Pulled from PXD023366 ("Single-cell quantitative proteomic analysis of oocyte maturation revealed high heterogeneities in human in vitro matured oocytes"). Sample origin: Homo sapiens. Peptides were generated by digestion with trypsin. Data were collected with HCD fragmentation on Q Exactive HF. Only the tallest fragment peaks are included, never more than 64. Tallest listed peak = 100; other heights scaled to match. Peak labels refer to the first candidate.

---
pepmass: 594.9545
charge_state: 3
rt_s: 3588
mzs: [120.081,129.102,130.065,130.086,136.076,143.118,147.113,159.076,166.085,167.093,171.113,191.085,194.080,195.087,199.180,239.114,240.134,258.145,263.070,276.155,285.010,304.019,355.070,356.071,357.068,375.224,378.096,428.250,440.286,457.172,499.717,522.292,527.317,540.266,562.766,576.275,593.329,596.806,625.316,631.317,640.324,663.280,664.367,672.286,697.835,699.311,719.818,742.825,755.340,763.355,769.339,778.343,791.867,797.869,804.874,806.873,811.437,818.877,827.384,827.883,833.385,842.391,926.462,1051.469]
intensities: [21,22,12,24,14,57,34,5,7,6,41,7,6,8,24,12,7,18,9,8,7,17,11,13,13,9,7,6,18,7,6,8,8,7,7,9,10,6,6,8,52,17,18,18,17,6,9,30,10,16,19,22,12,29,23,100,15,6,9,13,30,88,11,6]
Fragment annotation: -
ID: not identified
Measured neutral mass: 1781.842 Da